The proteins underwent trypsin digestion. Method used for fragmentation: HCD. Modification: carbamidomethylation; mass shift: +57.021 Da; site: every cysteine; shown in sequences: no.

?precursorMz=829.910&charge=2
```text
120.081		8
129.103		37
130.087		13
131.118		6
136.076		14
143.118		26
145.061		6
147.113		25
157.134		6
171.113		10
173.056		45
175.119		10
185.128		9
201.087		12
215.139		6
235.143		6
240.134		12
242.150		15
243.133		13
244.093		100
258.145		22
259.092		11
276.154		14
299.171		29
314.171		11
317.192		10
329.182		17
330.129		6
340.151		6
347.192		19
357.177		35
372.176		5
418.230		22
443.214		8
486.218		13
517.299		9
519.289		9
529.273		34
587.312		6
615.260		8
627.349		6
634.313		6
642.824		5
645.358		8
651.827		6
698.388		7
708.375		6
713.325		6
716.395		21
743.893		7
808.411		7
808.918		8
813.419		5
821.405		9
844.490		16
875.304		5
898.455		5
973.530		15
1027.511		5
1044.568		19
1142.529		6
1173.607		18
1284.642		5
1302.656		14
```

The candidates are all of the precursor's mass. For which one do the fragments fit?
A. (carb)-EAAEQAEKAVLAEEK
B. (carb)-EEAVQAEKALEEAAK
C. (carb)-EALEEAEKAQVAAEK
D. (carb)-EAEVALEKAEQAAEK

(carb)-EALEEAEKAQVAAEK, labeled C.

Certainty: 90%
Explained peaks: 244.093 (b2), 173.056 (b1), 129.103 (y1-H2O), 357.177 (b3), 299.171 (AQV internal), 143.118 (VA-CO internal), 147.113 (y1), 418.230 (y4), 258.145 (y2-H2O), 716.395 (y7), 347.192 (y3), 1044.568 (y10), 1173.607 (y11), 329.182 (a3), 844.490 (y8), 242.150 (VAA internal), 973.530 (y9), 1302.656 (y12), 276.154 (y2), 130.087 (y1-NH3), 486.218 (b4), 243.133 (LE internal), 201.087 (EA internal), 259.092 (EE internal), 314.171 (ALE internal), 171.113 (VA internal), 185.128 (AL internal), 517.299 (y5), 821.405 (precursor-NH3(2+)), 443.214 (ALEE internal), 615.260 (b5), 645.358 (y6), 698.388 (y7-H2O), 743.893 (y14(2+)), 587.312 (y11(2+)), 627.349 (y6-H2O), 708.375 (y13(2+)), 1142.529 (b10), 145.061 (a1), 157.134 (AL-CO internal), 330.129 (EEA internal), 651.827 (y12(2+)), 215.139 (LE-CO internal), 372.176 (LEE internal), 1284.642 (y12-H2O), 642.824 (y12-H2O(2+))